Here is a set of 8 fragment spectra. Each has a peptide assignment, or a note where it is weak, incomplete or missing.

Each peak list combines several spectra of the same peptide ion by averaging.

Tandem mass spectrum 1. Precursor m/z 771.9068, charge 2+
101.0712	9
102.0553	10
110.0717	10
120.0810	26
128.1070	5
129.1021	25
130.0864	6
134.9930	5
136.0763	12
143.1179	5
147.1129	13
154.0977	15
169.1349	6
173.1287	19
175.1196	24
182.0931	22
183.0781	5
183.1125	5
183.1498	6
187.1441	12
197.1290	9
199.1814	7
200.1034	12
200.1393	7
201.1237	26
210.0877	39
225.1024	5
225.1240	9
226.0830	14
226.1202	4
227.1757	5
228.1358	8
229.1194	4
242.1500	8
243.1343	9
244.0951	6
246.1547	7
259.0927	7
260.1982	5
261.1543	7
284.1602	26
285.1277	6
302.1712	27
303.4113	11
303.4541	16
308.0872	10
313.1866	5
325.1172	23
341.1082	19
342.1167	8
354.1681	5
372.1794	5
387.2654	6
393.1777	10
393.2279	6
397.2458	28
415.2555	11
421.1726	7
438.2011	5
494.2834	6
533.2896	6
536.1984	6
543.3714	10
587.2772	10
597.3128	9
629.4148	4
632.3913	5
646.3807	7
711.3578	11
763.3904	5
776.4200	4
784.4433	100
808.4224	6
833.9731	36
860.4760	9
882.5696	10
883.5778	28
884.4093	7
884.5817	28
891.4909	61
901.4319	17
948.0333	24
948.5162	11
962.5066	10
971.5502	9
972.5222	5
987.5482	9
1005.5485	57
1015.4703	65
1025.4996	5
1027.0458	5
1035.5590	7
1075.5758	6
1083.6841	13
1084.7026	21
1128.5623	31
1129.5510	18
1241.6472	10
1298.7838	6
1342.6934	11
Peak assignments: 175.1196 -> y1 +R | 246.1547 -> y2 +A | 393.2279 -> y3 +F | 597.3128 -> y5 +GF | 711.3578 -> y6 +N | 901.4319 -> y7 +W(kyn) | 1015.4703 -> y8 +N | 1128.5623 -> y9 +I | 1241.6472 -> y10 +L | 1342.6934 -> y11 +T | 201.1237 -> b2 +SL | 302.1712 -> b3 +T | 415.2555 -> b4 +L | 884.4093 -> y7-NH3 | 183.1125 -> b2-H2O | 284.1602 -> b3-H2O | 397.2458 -> b4-H2O | 173.1287 -> a2 | 387.2654 -> a4 | 763.3904 -> p-NH3++ | 120.0810 -> F immonium | 1129.5510 -> y9 13C
Call: SLTLINW(kyn)NGFFAR
How sure: 99%

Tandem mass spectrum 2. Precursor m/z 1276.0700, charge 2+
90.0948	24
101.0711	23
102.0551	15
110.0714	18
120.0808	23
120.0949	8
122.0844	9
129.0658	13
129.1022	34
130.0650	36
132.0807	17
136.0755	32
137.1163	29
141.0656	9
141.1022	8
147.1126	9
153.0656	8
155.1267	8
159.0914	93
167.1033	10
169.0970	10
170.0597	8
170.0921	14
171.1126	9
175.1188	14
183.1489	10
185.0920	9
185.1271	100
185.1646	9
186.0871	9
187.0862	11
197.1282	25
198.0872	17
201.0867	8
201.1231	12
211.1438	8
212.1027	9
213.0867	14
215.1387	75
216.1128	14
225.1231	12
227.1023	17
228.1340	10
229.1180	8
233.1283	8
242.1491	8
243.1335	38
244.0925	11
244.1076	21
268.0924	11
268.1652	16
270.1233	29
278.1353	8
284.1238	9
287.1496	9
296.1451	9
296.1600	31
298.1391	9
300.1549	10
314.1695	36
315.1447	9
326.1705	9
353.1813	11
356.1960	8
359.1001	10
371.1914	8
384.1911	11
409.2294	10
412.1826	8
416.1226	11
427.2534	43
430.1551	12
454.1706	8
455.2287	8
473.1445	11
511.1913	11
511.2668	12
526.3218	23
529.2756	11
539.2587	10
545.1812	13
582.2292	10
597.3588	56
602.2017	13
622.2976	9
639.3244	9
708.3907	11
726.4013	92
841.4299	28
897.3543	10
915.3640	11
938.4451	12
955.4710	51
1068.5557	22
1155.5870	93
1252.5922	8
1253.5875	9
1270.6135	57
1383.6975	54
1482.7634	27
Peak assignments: 233.1283 -> y1 +R(cm) | 243.1335 -> b2 +EL | 314.1695 -> b3 +A | 371.1914 -> b4 +G | 225.1231 -> b2-H2O | 296.1600 -> b3-H2O | 353.1813 -> b4-H2O | 102.0551 -> a1 | 215.1387 -> a2 | 159.0914 -> W immonium
Call: ELAGW(cm)MC(cam)DVLDSINDEAVIER(cm)
How sure: 60%
Alternative assignments: another sequence or form [40%]

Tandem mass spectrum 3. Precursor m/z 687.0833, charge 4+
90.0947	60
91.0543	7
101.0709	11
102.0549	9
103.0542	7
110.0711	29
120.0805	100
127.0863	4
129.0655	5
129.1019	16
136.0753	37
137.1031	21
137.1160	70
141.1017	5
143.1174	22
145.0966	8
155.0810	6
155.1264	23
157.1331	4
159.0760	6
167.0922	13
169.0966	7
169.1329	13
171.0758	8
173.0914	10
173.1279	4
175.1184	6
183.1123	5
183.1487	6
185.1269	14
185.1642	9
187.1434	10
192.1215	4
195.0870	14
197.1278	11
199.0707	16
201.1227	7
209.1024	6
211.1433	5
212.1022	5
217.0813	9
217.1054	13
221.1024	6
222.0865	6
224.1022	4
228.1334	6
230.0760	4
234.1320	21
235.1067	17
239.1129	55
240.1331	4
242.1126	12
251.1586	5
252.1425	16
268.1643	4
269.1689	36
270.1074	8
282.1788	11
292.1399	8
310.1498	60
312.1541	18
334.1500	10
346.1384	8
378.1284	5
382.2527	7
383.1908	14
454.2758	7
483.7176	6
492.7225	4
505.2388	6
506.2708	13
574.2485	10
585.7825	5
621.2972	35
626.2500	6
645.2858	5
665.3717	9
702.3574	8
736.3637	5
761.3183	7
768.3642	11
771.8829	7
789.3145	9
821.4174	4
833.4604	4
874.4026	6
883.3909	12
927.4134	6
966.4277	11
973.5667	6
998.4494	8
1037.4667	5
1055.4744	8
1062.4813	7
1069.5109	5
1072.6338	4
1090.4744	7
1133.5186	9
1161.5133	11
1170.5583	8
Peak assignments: 239.1129 -> b2 +TH | 310.1498 -> b3 +A | 506.2708 -> b5 +PV | 621.2972 -> b6 +D | 768.3642 -> b7 +F | 883.3909 -> b8 +D | 492.7225 -> b9++ +T | 1055.4744 -> b10 +A | 129.1019 -> y1-H2O | 221.1024 -> b2-H2O | 292.1399 -> b3-H2O | 966.4277 -> b9-H2O | 483.7176 -> b9-H2O++ | 1037.4667 -> b10-H2O | 268.1643 -> int APV | 312.1541 -> int PVD | 378.1284 -> int DFD | 383.1908 -> int APVD | 574.2485 -> int PVDFD | 110.0711 -> H immonium | 120.0805 -> F immonium | 136.0753 -> Y immonium
Call: THAPVDFDTAVASTITSH(cam)D(cam)AGYINK
How sure: 90%

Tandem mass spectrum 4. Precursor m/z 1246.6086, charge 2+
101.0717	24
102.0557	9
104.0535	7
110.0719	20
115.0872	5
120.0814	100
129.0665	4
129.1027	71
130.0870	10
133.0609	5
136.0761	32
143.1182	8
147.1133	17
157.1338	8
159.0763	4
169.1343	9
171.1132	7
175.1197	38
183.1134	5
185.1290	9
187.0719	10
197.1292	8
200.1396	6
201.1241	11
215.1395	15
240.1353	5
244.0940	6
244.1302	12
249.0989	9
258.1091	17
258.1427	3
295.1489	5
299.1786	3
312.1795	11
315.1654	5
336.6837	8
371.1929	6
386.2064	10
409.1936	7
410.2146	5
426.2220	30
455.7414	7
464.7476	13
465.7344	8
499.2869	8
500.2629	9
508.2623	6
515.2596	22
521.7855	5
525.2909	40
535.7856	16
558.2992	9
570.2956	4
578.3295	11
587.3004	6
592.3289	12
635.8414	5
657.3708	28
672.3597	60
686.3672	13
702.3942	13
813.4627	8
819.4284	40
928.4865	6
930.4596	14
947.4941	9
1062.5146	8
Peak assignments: 175.1197 -> y1 +R | 312.1795 -> y2 +H | 426.2220 -> y3 +N | 525.2909 -> y4 +V | 672.3597 -> y5 +F | 819.4284 -> y6 +F | 947.4941 -> y7 +Q | 1062.5146 -> y8 +D | 515.2596 -> b5 | 813.4627 -> b8 +AVK | 928.4865 -> b9 +D | 535.7856 -> b11++ +AA | 592.3289 -> b12++ +L | 635.8414 -> b13++ +S | 295.1489 -> y2-NH3 | 409.1936 -> y3-NH3 | 508.2623 -> y4-NH3 | 930.4596 -> y7-NH3 | 143.1182 -> int AV-CO | 157.1338 -> int AL-CO | 159.0763 -> int AS | 171.1132 -> int AV | 183.1134 -> int LS-H2O | 185.1290 -> int AL | 187.0719 -> int DA | 201.1241 -> int LS | 244.0940 -> int DQ | 244.1302 -> int KD | 258.1091 -> int DAA | 315.1654 -> int KDA | 371.1929 -> int DAAL | 386.2064 -> int KDAA | 101.0717 -> Q immonium | 102.0557 -> E immonium | 110.0719 -> H immonium | 120.0814 -> F immonium
Call: RAASEAVKDAALSC(cam)DQFFVNHR
How sure: 99%

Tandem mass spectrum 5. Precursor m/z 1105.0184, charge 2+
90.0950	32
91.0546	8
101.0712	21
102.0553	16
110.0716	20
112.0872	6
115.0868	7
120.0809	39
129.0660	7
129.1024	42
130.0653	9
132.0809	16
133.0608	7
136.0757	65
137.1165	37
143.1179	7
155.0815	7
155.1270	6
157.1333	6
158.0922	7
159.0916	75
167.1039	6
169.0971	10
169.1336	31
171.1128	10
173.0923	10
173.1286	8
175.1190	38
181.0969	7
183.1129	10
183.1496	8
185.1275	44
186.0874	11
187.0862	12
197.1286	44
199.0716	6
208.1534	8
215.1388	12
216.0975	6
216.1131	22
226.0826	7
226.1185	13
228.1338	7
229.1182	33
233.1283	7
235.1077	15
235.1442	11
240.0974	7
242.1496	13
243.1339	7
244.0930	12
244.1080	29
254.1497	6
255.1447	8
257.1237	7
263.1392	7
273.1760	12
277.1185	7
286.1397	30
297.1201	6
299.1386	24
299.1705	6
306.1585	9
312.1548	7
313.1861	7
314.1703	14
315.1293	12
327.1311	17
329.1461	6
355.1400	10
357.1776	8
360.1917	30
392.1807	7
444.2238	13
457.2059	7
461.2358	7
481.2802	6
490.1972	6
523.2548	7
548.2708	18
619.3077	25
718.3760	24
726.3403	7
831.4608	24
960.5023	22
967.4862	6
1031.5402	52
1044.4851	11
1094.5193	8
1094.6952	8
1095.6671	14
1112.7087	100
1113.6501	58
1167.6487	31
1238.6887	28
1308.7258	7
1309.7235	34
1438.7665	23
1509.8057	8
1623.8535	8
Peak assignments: 229.1182 -> b2 +VE | 286.1397 -> b3 +G | 158.0922 -> y1-H2O | 102.0553 -> E immonium | 120.0809 -> F immonium | 159.0916 -> W immonium
Call: VEGWEN(deam)AEAAK(deam)AEIVASFER(cit)
How sure: 60%
Alternative assignments: another sequence or form [40%]

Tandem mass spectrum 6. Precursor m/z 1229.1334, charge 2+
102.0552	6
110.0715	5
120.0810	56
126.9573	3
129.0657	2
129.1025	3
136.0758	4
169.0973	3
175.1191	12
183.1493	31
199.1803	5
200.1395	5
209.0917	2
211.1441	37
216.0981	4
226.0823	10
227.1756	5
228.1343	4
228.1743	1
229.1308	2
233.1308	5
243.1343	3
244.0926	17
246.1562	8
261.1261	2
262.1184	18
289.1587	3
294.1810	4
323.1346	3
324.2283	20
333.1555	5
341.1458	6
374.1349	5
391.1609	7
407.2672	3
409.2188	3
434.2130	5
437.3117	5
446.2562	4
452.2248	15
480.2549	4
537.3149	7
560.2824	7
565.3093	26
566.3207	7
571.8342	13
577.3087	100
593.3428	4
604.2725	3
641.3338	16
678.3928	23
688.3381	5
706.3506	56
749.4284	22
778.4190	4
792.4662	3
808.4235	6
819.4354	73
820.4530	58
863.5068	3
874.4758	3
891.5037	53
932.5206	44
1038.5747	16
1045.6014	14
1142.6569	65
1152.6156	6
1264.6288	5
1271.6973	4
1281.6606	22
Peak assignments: 175.1191 -> y1 +R | 246.1562 -> y2 +A | 409.2188 -> y3 +Y | 480.2549 -> y4 +A | 577.3087 -> y5 +P | 706.3506 -> y6 +E | 819.4354 -> y7 +L | 932.5206 -> y8 +L | 1045.6014 -> y9 +L | 1142.6569 -> y10 +P | 1271.6973 -> y11 +E | 228.1343 -> b2 +NL | 452.2248 -> b4 +SH | 565.3093 -> b5 +I | 229.1308 -> y2-NH3 | 560.2824 -> y5-NH3 | 688.3381 -> y6-H2O | 434.2130 -> b4-H2O | 200.1395 -> a2 | 537.3149 -> a5 | 169.0973 -> int PA | 183.1493 -> int PL-CO | 199.1803 -> int LL-CO | 211.1441 -> int PL | 216.0981 -> int NE-CO | 226.0823 -> int NE-H2O | 227.1756 -> int LL | 243.1343 -> int LE | 244.0926 -> int NE | 262.1184 -> int FN | 323.1346 -> int NEP-H2O | 324.2283 -> int PLL | 333.1555 -> int AFN | 341.1458 -> int NEP | 391.1609 -> int FNE | 437.3117 -> int PLLL | 102.0552 -> E immonium | 110.0715 -> H immonium | 120.0810 -> F immonium | 136.0758 -> Y immonium | 566.3207 -> b5 13C
Call: NLSHIAAM(ox)AFNEPLLLEPAYAR
How sure: 98%

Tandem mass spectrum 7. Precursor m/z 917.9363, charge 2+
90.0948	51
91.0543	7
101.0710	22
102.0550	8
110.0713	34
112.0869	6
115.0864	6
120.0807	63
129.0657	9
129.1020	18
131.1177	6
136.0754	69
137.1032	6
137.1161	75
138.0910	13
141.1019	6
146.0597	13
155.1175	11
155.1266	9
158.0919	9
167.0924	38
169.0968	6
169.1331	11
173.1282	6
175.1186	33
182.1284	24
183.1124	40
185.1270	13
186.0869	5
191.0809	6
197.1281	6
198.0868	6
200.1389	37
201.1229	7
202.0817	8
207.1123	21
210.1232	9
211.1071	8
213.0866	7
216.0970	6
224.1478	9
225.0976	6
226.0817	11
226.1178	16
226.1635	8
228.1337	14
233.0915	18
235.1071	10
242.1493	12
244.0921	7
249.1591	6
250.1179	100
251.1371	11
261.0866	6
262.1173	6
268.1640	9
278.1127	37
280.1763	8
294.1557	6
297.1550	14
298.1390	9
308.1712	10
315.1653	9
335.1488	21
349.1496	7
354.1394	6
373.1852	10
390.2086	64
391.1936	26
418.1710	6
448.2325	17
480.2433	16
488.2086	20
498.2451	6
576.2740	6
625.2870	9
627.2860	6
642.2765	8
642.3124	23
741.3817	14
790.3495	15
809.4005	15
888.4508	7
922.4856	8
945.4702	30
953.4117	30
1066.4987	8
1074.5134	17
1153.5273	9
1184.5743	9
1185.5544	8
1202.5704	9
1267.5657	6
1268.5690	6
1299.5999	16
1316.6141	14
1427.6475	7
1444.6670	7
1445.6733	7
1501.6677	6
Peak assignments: 175.1186 -> y1 +R | 335.1488 -> y2 +C(cam) | 448.2325 -> y3 +I | 642.3124 -> y4 +H(cam) | 741.3817 -> y5 +V | 888.4508 -> y6 +F | 945.4702 -> y7 +G | 1074.5134 -> y8 +E | 1202.5704 -> y9 +Q | 1316.6141 -> y10 +N | 1444.6670 -> y11 +Q | 278.1127 -> b2 +NY | 391.1936 -> b3 +L | 158.0919 -> y1-NH3 | 625.2870 -> y4-NH3 | 1185.5544 -> y9-NH3 | 1427.6475 -> y11-NH3 | 261.0866 -> b2-NH3 | 373.1852 -> b3-H2O | 250.1179 -> a2 | 498.2451 -> int GFVH(cam) | 101.0710 -> Q immonium | 102.0550 -> E immonium | 110.0713 -> H immonium | 112.0869 -> R-NH3 immonium | 120.0807 -> F immonium | 136.0754 -> Y immonium | 1445.6733 -> y11 13C
Call: NYLQNQEGFVH(cam)IC(cam)R
How sure: 99%

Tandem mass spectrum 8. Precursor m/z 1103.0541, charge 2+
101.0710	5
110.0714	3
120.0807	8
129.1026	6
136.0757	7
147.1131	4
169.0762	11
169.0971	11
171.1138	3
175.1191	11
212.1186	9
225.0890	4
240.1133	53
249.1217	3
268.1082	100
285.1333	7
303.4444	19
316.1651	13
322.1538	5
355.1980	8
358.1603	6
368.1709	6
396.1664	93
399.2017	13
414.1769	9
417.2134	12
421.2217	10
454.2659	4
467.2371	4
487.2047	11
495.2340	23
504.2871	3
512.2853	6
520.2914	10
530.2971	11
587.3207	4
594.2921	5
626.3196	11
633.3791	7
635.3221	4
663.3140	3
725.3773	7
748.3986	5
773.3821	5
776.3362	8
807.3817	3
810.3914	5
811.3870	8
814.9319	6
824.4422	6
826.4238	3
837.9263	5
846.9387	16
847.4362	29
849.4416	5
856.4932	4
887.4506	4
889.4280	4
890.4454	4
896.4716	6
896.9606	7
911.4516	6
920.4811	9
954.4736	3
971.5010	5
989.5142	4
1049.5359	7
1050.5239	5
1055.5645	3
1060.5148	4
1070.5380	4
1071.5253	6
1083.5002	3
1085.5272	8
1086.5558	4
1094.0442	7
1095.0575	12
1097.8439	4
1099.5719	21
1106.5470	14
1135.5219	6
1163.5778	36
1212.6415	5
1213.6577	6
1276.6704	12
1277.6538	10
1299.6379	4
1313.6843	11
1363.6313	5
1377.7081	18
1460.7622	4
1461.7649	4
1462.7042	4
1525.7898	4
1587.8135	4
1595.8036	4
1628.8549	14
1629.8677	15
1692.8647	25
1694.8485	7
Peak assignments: 175.1191 -> y1 +R | 322.1538 -> y2 +M(ox) | 421.2217 -> y3 +V | 520.2914 -> y4 +V | 633.3791 -> y5 +I | 748.3986 -> y6 +D | 849.4416 -> y7 +T | 920.4811 -> y8 +A | 1049.5359 -> y9 +E | 1106.5470 -> y10 +G | 1163.5778 -> y11 +G | 1276.6704 -> y12 +L | 1377.7081 -> y13 +T | 1595.8036 -> y15 +AF | 1692.8647 -> y16 +P | 846.9387 -> y16++ | 896.4716 -> y17++ +V | 414.1769 -> b3 +(ac)-GWQ | 1099.5719 -> b10 | 856.4932 -> y8-CH4SO | 1460.7622 -> y14-CH4SO | 1628.8549 -> y16-CH4SO | 814.9319 -> y16-CH4SO++ | 837.9263 -> y16-H2O++ | 887.4506 -> y17-H2O++ | 268.1082 -> b2-H2O | 396.1664 -> b3-H2O | 495.2340 -> b4-H2O | 663.3140 -> b6-H2O | 810.3914 -> b7-H2O | 811.3870 -> b7-NH3 | 911.4516 -> b8-H2O | 1094.0442 -> p-H2O++ | 169.0971 -> int PA | 171.1138 -> int LG | 249.1217 -> int FT | 316.1651 -> int PAF | 417.2134 -> int PAFT | 530.2971 -> int PAFTL | 587.3207 -> int PAFTLG | 101.0710 -> Q immonium | 120.0807 -> F immonium | 847.4362 -> y16++ 13C | 896.9606 -> y17++ 13C | 1050.5239 -> y9 13C | 1277.6538 -> y12 13C | 1461.7649 -> y14-CH4SO 13C | 1629.8677 -> y16-CH4SO 13C
Call: (ac)-GWQVPAFTLGGEATDIVVM(ox)R
How sure: 99%

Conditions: The sample under study is from Escherichia coli. Precursors were fragmented using HCD.